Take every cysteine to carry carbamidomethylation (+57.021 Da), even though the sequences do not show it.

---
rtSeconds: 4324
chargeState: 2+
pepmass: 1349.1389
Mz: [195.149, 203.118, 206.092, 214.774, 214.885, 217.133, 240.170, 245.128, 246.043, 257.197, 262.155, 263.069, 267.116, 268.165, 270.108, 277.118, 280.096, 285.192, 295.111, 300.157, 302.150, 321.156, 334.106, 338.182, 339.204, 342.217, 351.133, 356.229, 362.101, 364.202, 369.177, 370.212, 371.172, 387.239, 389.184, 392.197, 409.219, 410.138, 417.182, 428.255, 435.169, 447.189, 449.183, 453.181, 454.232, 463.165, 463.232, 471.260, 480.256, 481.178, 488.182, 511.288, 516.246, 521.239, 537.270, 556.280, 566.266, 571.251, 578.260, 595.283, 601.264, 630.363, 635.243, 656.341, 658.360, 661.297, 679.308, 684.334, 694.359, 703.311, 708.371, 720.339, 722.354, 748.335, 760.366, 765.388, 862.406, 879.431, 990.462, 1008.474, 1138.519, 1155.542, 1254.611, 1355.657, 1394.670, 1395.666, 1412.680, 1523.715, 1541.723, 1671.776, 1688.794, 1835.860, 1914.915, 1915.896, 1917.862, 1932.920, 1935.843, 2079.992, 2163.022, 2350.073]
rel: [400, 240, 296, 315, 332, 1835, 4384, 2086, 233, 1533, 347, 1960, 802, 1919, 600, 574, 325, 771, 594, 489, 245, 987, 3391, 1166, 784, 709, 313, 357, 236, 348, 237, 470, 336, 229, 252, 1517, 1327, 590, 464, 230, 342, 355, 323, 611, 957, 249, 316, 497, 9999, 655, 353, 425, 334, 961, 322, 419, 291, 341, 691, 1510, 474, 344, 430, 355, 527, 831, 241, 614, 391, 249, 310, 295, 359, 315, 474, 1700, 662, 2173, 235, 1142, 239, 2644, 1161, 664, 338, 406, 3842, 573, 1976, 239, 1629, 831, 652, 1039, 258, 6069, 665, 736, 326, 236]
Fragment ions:
338.182,y2 +YR
409.219,y3 +A
480.256,y4 +A
595.283,y5 +D
708.371,y6 +I
765.388,y7 +G
879.431,y8 +N
1008.474,y9 +E
1155.542,y10 +F
1254.611,y11 +V
1355.657,y12 +T
1412.680,y13 +G
1541.723,y14 +E
1688.794,y15 +F
1835.860,y16 +F
2079.992,y18 +FP
285.192,b2 +(carb)-KI
356.229,b3 +A
471.260,b4 +D
862.406,b7 +M(ox)FP
321.156,y2-NH3
392.197,y3-NH3
463.232,y4-NH3
578.260,y5-NH3
990.462,y9-H2O
1394.670,y13-H2O
1395.666,y13-NH3
1523.715,y14-H2O
1914.915,y17-H2O
1915.896,y17-NH3
2163.022,y19-CH4SO
268.165,b2-NH3
339.204,b3-NH3
454.232,b4-NH3
601.264,b5-NH3
748.335,b6-NH3
1671.776,b14-H2O
257.197,a2
217.133,internal FP-CO
245.128,internal FP
263.069,internal DM(ox)
267.116,internal M(ox)F-CO
277.118,internal FE
295.111,internal M(ox)F
300.157,internal IAD
334.106,internal ADM(ox)
410.138,internal DM(ox)F
447.189,internal IADM(ox)
481.178,internal ADM(ox)F
521.239,internal PFFE
679.308,internal PFFEGT
What it could be: {"(carb)-KIADM(ox)FPFFEGTVFENGIDAAYR": "fair", "K(carb)IADM(ox)FPFFEGTVFENGIDAAYR": "speculative"}
Neutral mass: 2696.263 Da

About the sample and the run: Protease for the digest: trypsin. Fragmentation was carried out by HCD.